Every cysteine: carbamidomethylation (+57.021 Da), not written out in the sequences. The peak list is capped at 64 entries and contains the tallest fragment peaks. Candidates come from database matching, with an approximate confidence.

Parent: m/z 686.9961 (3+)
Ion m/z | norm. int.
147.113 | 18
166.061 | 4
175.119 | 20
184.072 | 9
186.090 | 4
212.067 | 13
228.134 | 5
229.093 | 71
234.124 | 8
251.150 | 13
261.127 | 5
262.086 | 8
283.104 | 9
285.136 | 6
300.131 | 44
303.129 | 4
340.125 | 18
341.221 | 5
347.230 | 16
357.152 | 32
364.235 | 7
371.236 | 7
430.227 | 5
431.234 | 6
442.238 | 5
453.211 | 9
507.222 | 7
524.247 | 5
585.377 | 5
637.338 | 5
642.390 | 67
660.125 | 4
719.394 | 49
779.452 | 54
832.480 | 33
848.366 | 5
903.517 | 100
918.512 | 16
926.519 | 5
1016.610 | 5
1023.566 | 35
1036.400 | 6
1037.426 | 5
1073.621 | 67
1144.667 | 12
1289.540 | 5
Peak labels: y1 (175.119), y3 (371.236), y5 (585.377), y6 (642.390), y7 (779.452), y8 (926.519), y9 (1023.566), b8 (1036.400)
Best match: KTCEDELCPFHGTLPVR
Conf.: probable
Not ruled out: -
Monoisotopic mass: 2057.9663 Da | Error: +0.1 ppm | Intensity explained: 24% | Cleavages seen: 7 of 16 | Protein: Small ribosomal subunit protein uS17 (rps17p, A0A060HH64) | Location: 14-30 | Organism: Nitrososphaera viennensis | Order not shown by the fragments: K1-C8, T13-L14, P15-V16

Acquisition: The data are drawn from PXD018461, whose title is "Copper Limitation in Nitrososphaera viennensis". Material from Nitrososphaera viennensis EN76 was analysed. The study examines how the soil ammonia-oxidizing archaeon Nitrososphaera viennensis responds to copper limitation induced by the chelator TETA. Transcriptomics compared copper-limited and copper-replete cultures. Proteomics covered only two copper-limited cultures harvested on day 13, with no control proteomes. Experimental condition: strain: EN76; material: cells; treatment: copper limitation (TETA chelator); time: 13 days; extract: TRIzol protein extract. Proteins were digested with trypsin. Measured on Q Exactive Plus. Processing: isotope clusters collapsed and converted to charge 1; other peaks left as measured.